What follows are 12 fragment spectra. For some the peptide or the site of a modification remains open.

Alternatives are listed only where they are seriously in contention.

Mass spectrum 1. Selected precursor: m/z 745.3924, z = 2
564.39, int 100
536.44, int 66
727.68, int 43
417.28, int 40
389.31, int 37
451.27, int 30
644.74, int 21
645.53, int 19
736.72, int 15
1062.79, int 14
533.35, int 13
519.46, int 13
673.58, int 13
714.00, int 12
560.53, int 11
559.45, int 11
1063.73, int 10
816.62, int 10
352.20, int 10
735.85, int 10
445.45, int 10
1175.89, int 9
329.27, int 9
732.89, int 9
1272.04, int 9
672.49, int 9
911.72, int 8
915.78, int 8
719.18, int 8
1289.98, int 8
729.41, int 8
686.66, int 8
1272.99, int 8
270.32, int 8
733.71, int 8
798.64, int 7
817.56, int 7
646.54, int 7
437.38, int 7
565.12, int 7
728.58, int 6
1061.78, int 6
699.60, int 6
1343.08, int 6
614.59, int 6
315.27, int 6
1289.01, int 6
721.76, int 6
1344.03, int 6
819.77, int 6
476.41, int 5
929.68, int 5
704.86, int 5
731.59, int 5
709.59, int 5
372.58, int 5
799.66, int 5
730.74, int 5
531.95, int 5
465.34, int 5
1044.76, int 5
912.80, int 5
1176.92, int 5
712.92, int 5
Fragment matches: -
Hits: no confident match
Observed mass: 1488.770 Da

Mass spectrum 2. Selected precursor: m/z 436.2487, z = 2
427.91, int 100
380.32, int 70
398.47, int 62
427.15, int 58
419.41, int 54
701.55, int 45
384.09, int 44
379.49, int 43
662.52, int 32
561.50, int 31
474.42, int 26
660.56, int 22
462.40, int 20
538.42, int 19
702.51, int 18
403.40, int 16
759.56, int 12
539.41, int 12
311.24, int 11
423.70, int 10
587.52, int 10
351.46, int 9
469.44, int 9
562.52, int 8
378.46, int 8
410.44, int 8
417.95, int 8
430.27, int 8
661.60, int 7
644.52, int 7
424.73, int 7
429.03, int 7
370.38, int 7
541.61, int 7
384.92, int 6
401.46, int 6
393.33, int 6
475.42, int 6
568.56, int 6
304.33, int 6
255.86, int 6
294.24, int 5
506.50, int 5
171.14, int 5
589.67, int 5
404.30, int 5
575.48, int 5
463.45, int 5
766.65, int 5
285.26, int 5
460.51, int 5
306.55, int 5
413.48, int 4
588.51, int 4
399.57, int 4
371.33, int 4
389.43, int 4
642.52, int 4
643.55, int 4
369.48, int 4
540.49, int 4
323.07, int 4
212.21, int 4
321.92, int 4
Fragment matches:
427.15  parent-H2O(2+)
379.49  y7(2+)
561.50  y5
660.56  y6
462.40  y4
311.24  b3
469.44  a5
562.52  y5 iso1
410.44  b4
661.60  y6 iso1
393.33  b4-NH3
294.24  b3-NH3
463.45  y4 iso1
642.52  y6-H2O
212.21  b2
Hits:
1. NPVVSLDK (very low, 30%)
2. something unlisted (medium, 70%)
Observed mass: 870.483 Da

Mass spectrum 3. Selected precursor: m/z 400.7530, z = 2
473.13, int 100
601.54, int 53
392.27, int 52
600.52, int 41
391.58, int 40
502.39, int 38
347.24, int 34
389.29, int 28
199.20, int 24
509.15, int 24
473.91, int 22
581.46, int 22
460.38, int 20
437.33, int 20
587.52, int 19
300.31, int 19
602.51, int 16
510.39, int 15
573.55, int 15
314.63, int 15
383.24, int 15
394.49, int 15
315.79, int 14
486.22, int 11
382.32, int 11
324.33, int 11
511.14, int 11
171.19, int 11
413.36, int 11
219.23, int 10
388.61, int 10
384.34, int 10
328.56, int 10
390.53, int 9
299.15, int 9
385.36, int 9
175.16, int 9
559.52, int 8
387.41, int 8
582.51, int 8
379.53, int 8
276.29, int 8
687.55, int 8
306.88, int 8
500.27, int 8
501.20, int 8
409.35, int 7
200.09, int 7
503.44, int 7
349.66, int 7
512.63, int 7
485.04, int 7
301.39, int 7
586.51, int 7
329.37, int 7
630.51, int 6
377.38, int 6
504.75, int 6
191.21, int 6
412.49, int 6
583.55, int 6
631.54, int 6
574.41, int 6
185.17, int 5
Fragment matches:
391.58  parent-H2O(2+)
502.39  y4
389.29  y3
171.19  b2
299.15  b3
175.16  y1
276.29  y2
687.55  y6
503.44  y4 iso1
630.51  y5
Hits:
1. LGQLLTR (fairly high, 90%)
Calculated monoisotopic mass: 799.4916 Da
Observed mass: 799.491 Da
Residues whose order the peaks leave open: none

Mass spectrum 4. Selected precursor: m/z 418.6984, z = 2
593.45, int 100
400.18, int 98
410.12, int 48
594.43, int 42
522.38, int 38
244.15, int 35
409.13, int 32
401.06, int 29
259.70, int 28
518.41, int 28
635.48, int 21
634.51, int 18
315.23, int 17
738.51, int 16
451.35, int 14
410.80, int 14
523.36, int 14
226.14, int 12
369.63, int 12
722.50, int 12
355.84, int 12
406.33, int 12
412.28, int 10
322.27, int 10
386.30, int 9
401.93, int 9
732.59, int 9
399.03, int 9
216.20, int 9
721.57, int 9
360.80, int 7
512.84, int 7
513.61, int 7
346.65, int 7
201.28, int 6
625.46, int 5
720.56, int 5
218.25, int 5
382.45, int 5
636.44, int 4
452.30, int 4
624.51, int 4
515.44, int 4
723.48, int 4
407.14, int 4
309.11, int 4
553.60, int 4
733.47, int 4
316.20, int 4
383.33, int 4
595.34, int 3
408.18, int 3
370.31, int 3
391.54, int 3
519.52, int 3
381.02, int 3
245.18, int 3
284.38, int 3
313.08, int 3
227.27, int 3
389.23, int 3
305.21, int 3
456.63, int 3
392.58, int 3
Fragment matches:
593.45  y5
410.12  parent-H2O(2+)
594.43  y5 iso1
522.38  y4
244.15  b2
315.23  b3
451.35  y3
523.36  y4 iso1
226.14  b2-H2O
722.50  y6
322.27  y2
386.30  b4
216.20  a2
452.30  y3 iso1
515.44  b5
723.48  y6 iso1
Hits:
1. NEAAEFR (medium, 75%)
2. something unlisted (very low, 25%)
Observed mass: 835.382 Da

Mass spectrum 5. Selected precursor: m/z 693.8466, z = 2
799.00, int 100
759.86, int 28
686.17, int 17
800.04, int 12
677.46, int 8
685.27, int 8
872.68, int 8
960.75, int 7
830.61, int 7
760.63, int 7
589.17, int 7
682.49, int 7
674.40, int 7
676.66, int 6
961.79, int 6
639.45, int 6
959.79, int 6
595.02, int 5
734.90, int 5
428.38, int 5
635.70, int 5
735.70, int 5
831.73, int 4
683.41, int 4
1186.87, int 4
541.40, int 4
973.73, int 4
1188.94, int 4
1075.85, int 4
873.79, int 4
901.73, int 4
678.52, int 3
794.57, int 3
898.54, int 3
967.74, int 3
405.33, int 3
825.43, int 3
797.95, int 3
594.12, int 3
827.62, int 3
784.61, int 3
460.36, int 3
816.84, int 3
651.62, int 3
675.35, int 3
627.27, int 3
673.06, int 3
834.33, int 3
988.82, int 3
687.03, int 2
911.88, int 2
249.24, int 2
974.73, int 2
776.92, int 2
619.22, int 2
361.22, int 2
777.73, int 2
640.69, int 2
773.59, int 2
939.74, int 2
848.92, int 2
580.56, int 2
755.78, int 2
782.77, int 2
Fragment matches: -
Hits: none found
Observed mass: 1385.679 Da

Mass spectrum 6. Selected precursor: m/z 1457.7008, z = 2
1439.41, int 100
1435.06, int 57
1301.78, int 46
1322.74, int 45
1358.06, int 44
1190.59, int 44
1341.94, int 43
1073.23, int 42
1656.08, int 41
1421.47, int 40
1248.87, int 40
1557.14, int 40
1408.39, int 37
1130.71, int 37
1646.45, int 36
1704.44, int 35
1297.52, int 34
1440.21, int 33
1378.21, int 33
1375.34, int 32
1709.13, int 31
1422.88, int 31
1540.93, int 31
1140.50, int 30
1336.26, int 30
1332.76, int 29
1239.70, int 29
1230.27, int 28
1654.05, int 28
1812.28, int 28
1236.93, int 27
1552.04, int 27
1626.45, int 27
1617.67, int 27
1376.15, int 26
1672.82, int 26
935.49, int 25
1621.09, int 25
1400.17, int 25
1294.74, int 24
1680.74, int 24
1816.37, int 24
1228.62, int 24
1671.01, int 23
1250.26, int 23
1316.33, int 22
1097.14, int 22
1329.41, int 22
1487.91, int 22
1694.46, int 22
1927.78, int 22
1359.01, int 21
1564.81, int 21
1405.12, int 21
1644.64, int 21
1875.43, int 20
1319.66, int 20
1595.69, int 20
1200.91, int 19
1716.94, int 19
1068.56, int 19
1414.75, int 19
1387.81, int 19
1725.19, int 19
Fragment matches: -
Hits: unidentified
Observed mass: 2913.387 Da

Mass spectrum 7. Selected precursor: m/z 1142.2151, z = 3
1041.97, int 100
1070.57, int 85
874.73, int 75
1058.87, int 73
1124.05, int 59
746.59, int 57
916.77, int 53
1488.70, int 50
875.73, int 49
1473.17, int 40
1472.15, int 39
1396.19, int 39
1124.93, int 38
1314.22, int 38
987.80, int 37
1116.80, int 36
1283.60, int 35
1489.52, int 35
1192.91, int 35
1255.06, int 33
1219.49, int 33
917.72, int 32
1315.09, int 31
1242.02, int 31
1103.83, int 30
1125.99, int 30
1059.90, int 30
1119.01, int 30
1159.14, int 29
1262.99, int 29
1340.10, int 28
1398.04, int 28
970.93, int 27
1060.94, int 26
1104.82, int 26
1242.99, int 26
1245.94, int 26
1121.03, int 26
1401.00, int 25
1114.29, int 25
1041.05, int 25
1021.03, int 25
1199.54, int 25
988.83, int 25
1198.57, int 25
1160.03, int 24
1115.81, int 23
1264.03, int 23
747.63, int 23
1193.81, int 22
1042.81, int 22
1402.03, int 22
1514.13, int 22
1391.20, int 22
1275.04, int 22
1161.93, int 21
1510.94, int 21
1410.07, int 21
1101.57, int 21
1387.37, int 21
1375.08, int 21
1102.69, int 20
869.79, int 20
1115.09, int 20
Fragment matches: -
Hits: unassigned
Observed mass: 3423.623 Da

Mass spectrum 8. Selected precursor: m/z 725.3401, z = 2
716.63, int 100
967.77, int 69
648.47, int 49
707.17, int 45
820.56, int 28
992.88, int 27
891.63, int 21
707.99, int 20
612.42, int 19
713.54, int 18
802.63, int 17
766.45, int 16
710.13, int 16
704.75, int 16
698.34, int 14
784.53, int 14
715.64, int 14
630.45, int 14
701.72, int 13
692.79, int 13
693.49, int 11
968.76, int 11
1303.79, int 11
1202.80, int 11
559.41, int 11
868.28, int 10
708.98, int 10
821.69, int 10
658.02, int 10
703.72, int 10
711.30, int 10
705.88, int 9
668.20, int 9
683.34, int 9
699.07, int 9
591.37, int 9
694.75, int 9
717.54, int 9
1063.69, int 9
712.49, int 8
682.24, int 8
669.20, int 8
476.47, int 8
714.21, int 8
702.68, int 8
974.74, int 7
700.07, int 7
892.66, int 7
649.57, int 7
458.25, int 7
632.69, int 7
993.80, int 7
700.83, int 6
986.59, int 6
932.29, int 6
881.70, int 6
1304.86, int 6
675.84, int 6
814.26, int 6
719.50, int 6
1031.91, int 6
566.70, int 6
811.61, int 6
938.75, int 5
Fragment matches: -
Hits: no reliable match
Observed mass: 1448.666 Da

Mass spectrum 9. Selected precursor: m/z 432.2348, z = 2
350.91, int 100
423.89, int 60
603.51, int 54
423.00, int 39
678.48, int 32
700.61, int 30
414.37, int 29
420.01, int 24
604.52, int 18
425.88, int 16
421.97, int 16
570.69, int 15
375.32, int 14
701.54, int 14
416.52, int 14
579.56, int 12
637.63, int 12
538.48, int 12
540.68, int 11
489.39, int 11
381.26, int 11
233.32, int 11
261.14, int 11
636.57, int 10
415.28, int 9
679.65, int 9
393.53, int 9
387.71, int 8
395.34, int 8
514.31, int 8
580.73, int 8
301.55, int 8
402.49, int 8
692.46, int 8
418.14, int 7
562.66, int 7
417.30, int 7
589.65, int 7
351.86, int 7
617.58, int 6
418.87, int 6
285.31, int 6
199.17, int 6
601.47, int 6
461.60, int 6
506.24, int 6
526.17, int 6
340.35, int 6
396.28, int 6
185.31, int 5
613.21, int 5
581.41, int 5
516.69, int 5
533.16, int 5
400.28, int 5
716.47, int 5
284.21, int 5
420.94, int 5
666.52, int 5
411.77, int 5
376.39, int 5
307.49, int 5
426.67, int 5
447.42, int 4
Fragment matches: -
Hits: none found
Observed mass: 862.455 Da

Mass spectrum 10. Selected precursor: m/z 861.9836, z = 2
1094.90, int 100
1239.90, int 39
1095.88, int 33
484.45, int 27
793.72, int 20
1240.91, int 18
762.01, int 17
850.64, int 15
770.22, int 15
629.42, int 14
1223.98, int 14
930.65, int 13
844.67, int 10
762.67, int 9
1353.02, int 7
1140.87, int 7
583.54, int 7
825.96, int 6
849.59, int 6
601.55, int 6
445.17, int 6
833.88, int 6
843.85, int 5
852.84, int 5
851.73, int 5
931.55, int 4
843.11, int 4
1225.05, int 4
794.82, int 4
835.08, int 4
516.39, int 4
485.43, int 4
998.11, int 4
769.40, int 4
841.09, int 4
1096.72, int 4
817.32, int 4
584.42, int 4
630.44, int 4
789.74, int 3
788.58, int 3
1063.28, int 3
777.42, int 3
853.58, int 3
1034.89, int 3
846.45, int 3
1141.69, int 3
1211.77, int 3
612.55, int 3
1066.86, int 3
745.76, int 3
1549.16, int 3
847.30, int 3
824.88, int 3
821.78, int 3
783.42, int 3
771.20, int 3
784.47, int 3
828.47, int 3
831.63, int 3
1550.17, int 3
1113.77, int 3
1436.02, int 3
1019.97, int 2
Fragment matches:
1094.90  y10
1239.90  b11
1095.88  y10 iso1
484.45  y4
793.72  y7
1240.91  b11 iso1
850.64  y8
770.22  y13(2+)
629.42  b5
1223.98  y11
930.65  b8
1353.02  y12
1140.87  b10
583.54  y5
601.55  a5
851.73  y8 iso1
931.55  b8 iso1
1225.05  y11 iso1
794.82  y7 iso1
485.43  y4 iso1
630.44  b5 iso1
1141.69  b10 iso1
1549.16  b14
1550.17  b14 iso1
1436.02  b13
Hits:
1. IAWEEPFGPIVPVIR (high, 98%)
Calculated monoisotopic mass: 1721.9505 Da
Species: Selaginella moellendorffii
Observed mass: 1721.953 Da
Residues whose order the peaks leave open: I1-A2, P6-F7, P9-I10, P12-V13

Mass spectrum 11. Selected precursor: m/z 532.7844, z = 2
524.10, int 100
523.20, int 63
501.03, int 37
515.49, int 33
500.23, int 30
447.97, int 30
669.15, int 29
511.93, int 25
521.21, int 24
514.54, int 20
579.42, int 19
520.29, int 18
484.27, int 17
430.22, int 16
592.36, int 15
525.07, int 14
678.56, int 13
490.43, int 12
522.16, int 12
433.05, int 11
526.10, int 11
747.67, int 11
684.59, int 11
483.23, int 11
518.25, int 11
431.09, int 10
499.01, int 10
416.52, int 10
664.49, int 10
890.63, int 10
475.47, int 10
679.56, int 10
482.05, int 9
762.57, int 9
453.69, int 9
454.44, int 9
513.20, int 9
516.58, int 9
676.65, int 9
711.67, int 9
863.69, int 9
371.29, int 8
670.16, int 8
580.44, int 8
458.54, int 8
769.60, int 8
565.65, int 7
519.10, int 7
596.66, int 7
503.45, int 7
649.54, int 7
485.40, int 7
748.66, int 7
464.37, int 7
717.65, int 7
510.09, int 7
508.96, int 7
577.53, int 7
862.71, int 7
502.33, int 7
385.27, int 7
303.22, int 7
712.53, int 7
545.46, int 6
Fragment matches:
524.10  parent-H2O(2+)
447.97  y7(2+)
518.25  b5-H2O
890.63  b8
762.57  b7
303.22  y2
Hits:
1. VAM(ox)AM(ox)ILQR (medium, 65%)
2. something unlisted (very low, 35%)
Observed mass: 1063.554 Da

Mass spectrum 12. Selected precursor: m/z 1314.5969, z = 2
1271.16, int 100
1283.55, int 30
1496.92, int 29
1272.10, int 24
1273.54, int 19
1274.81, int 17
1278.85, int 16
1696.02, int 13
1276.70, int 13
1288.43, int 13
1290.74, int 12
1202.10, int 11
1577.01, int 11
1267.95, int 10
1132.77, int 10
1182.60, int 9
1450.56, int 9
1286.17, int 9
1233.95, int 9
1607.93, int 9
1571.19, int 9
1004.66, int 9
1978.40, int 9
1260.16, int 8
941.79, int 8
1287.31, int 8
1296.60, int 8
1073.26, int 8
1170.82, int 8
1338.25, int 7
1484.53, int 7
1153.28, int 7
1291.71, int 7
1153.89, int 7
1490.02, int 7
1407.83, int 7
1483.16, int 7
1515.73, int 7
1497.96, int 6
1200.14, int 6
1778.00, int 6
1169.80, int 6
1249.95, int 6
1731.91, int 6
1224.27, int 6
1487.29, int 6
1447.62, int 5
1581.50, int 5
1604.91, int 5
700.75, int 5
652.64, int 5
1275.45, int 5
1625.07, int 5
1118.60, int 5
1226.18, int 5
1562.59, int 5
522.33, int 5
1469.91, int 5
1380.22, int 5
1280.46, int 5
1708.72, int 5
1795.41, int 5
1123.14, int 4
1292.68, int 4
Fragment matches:
1496.92  y14
1696.02  y16
1132.77  b10
1607.93  y15-NH3
1004.66  b9
1497.96  y14 iso1
652.64  y6
Hits:
1. LLM(ox)LVEM(ox)AAQGNQDDDAEDVYAGK (low, 55%)
2. something unlisted (low, 45%)
Observed mass: 2627.179 Da

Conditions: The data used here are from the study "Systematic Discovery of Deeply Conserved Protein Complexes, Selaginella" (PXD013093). The sample was sourced from Selaginella moellendorffii. Digestion enzyme: trypsin. The mass spectrometer used for acquisition was Orbitrap Fusion Lumos. Low-resolution MS/MS; allow 0.5 m/z on fragment masses.